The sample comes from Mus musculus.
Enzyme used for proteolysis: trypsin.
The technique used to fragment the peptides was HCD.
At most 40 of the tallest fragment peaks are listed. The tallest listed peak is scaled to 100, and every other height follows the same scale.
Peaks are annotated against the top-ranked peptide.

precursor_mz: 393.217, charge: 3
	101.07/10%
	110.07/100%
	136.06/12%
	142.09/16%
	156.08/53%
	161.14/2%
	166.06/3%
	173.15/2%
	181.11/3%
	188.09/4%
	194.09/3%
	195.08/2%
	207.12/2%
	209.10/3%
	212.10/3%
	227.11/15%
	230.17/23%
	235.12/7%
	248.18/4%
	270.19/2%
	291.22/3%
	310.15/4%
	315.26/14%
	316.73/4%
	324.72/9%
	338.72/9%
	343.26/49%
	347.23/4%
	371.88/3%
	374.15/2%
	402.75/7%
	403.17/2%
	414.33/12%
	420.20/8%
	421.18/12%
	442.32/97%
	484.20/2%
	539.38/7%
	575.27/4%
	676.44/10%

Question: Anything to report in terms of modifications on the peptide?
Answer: Yes, it carries a TMT 6/10/11-plex tag on the N-terminus and oxidation on M6.

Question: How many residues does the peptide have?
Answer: It contains 8 residues.

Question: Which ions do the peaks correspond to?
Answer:
* 156.08 = y1 +H
* 227.11 = y2 +A
* 374.15 = y3 +M(+15.99)
* 343.26 = b1 +(+229.16)-L
* 442.32 = b2 +V
* 539.38 = b3 +P
* 676.44 = b4 +H
* 338.72 = b4(2+)
* 402.75 = b5(2+) +Q
* 209.10 = y2-18
* 310.15 = y3-64
* 484.20 = y4-18
* 575.27 = y5-64
* 315.26 = a1
* 414.33 = a2
* 371.88 = parent-64(3+)
* 207.12 = internal PH-28
* 235.12 = internal PH
* 101.07 = Q immonium
* 110.07 = H immonium
* 230.17 = intact tag

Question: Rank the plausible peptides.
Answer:
* (+229.16)-LVPHQM(+15.99)AH | 99%

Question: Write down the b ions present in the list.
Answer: b1, b2, b3, b4 and b5.

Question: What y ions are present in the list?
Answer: y1, y2 and y3.